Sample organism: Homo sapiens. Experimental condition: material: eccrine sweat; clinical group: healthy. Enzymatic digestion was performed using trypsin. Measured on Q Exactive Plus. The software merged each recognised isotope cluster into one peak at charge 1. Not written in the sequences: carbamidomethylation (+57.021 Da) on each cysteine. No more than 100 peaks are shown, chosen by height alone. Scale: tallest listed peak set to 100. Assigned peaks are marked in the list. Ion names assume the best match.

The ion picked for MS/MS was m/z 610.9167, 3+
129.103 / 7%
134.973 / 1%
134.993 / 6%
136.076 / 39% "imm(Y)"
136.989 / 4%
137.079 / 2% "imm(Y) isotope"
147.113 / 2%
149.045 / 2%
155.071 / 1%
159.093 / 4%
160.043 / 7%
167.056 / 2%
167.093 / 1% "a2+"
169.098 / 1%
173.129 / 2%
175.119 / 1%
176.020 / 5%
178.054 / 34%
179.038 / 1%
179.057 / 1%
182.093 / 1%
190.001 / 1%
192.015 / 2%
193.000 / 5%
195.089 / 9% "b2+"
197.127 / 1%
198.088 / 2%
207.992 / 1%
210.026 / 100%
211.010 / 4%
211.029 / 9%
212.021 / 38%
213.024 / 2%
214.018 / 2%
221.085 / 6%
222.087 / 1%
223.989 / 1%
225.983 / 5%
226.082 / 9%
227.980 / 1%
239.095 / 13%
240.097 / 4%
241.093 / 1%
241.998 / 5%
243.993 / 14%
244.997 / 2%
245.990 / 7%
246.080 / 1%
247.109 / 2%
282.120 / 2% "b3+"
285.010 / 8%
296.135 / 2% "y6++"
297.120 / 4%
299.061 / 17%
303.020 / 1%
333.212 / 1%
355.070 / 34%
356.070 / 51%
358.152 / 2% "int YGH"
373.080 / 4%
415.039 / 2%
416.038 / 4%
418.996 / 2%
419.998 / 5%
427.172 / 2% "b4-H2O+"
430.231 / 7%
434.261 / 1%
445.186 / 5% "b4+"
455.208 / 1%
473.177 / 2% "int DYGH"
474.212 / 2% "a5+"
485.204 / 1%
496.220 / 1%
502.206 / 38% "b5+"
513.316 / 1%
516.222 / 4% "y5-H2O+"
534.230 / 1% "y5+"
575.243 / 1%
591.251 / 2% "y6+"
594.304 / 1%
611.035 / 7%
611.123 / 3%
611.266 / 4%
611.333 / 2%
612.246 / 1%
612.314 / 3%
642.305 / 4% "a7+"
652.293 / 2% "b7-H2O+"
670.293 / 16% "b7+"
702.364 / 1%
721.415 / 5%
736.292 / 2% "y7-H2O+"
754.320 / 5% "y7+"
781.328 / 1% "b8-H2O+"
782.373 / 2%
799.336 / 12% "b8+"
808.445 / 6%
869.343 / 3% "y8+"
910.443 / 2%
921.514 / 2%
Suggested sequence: HGSYGPAEYDYGHTGYG (high)
Molecular formula: C82H103N21O28
Monoisotopic mass: 1829.7281 Da
Precursor mass error: +0.1 ppm
Backbone bonds with an ion: 10 of 16
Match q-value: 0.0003
Taxon: Homo sapiens
Residues the ladder does not order: H1-G2, P6-A7, H13-G17